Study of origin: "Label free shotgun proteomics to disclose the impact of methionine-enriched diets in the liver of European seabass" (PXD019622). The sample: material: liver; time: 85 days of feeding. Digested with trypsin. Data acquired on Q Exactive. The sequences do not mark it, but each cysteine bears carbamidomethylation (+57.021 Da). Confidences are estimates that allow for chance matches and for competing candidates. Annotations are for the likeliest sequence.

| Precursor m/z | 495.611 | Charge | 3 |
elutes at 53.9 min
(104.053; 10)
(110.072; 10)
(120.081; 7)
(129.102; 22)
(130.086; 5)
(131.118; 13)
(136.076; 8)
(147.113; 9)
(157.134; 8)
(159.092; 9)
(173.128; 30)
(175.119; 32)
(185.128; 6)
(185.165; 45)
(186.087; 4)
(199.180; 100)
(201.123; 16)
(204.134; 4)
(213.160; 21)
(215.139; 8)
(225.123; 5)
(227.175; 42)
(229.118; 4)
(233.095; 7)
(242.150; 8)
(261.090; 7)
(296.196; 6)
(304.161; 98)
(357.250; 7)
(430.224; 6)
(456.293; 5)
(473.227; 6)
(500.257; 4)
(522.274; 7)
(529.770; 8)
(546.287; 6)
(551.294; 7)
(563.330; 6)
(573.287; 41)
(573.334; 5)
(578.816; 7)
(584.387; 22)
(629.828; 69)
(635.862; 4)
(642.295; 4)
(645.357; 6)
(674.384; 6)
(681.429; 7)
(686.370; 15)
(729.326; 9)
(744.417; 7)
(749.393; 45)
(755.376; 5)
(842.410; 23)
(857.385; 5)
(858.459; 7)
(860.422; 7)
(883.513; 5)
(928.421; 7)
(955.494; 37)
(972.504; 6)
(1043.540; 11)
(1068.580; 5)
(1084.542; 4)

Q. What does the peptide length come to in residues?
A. 13 residues.

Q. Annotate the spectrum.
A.
175.119  y1
304.161  y2
473.227  y8++
529.770  y9++
573.287  y10++
629.828  y11++
686.370  y12++
227.175  b2
729.326  y6-NH3
857.385  y7-NH3
928.421  y8-NH3
199.180  a2
157.134  internal LA-CO
173.128  internal IS-CO
185.128  internal LA
186.087  internal QG
201.123  internal IS

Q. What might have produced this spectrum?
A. LLISLAQGNRDER - firm, 99%
Apparently also in the isolation window: LVILANNCPALRK, charge 3, m/z 494.63; its peaks: y1 147.113, b2 213.160, y5 584.387, y6 744.417, y7 858.459, y8 972.504, y9 1043.540